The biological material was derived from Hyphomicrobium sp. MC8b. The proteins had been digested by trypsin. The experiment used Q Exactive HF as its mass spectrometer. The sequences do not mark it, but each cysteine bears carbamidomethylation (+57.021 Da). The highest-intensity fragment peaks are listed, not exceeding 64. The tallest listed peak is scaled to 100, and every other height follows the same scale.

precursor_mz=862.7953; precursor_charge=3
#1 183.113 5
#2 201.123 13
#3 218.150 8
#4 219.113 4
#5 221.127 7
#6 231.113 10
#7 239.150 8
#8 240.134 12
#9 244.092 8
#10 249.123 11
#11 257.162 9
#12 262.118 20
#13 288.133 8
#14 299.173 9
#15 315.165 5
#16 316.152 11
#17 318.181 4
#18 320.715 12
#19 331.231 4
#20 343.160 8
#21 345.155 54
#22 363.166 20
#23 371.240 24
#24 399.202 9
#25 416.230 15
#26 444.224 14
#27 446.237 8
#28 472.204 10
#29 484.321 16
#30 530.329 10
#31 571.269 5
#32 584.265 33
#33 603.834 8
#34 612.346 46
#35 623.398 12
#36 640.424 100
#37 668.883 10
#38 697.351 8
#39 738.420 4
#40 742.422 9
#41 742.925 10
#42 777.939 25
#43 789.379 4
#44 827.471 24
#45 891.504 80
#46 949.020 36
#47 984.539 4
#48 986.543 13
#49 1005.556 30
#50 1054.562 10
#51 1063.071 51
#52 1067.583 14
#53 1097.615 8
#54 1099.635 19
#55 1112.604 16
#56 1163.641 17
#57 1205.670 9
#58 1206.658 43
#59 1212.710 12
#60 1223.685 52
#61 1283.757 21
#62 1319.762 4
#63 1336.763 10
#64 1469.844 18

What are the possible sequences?
GGFTVDLDGAVAFLPGSQVDIRPVR
P(correct): 0.99

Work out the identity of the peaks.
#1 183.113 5 int. TV-H2O
#2 201.123 13 int. TV
#3 218.150 8 n/a
#4 219.113 4 int. AF
#5 221.127 7 int. FT-CO
#6 231.113 10 int. FT-H2O
#7 239.150 8 n/a
#8 240.134 12 n/a
#9 244.092 8 int. DGA
#10 249.123 11 int. FT
#11 257.162 9 y2-NH3
#12 262.118 20 b3
#13 288.133 8 n/a
#14 299.173 9 int. GAVA
#15 315.165 5 int. SQV
#16 316.152 11 int. TVD
#17 318.181 4 int. VAF
#18 320.715 12 y5²⁺
#19 331.231 4 n/a
#20 343.160 8 int. QVD
#21 345.155 54 b4-H2O
#22 363.166 20 b4
#23 371.240 24 y3
#24 399.202 9 n/a
#25 416.230 15 n/a
#26 444.224 14 b5-H2O
#27 446.237 8 n/a
#28 472.204 10 n/a
#29 484.321 16 n/a
#30 530.329 10 n/a
#31 571.269 5 n/a
#32 584.265 33 int. PGSQVD
#33 603.834 8 y11-NH3²⁺
#34 612.346 46 y11²⁺
#35 623.398 12 y5-NH3
#36 640.424 100 y5
#37 668.883 10 y12²⁺
#38 697.351 8 n/a
#39 738.420 4 y6-NH3
#40 742.422 9 y13²⁺
#41 742.925 10 y13²⁺ M+1
#42 777.939 25 y14²⁺
#43 789.379 4 n/a
#44 827.471 24 y15²⁺
#45 891.504 80 y17²⁺
#46 949.020 36 y18²⁺
#47 984.539 4 n/a
#48 986.543 13 n/a
#49 1005.556 30 y19²⁺
#50 1054.562 10 y20-NH3²⁺
#51 1063.071 51 y20²⁺
#52 1067.583 14 n/a
#53 1097.615 8 n/a
#54 1099.635 19 n/a
#55 1112.604 16 y21²⁺
#56 1163.641 17 n/a
#57 1205.670 9 y11-H2O
#58 1206.658 43 y11-NH3
#59 1212.710 12 n/a
#60 1223.685 52 y11
#61 1283.757 21 n/a
#62 1319.762 4 n/a
#63 1336.763 10 y12
#64 1469.844 18 n/a